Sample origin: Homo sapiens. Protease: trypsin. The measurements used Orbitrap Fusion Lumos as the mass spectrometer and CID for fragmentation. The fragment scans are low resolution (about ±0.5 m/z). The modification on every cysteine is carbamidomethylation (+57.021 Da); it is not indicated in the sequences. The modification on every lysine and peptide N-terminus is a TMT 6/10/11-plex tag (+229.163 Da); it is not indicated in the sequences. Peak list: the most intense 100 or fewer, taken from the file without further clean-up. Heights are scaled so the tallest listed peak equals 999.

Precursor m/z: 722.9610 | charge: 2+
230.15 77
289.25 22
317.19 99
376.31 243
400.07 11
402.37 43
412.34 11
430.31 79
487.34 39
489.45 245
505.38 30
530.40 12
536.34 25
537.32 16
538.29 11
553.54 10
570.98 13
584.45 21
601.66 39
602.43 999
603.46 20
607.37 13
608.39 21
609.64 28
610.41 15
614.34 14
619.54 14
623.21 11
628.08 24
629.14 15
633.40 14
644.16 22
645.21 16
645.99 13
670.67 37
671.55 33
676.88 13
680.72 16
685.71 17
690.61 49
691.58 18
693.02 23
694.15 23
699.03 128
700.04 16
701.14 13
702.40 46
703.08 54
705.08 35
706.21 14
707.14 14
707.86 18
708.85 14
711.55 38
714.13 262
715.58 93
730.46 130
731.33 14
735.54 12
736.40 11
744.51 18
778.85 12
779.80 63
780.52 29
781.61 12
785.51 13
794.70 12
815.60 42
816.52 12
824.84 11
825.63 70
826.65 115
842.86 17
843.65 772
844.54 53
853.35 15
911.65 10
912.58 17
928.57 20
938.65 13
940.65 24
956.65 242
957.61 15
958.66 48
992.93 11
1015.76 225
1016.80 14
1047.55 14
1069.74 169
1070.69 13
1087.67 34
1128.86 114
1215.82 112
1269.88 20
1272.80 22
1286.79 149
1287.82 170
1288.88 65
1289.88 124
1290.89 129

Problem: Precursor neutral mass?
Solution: 1443.907 Da; that is (m/z − 1.00728) times 2.

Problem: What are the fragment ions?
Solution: 376.31 = y1; 489.45 = y2; 715.58 = y4; 843.65 = y5; 958.66 = y6; 1015.76 = y7; 1128.86 = y8; 317.19 = b1; 430.31 = b2; 487.34 = b3; 730.46 = b5; 956.65 = b7; 1069.74 = b8; 826.65 = y5-17; 940.65 = y6-18; 289.25 = a1; 402.37 = a2; 702.40 = a5; 815.60 = a6; 928.57 = a7; 602.43 = b4 or y3; 714.13 = prec-18^2; 731.33 = b5 M+1; 844.54 = y5 M+1; 957.61 = b7 M+1; 1016.80 = y7 M+1; 1070.69 = b8 M+1

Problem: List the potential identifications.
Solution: SIGDQIILK (prob. 0.99)

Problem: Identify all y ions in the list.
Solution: y1, y2, y4, y5, y6, y7 and y8.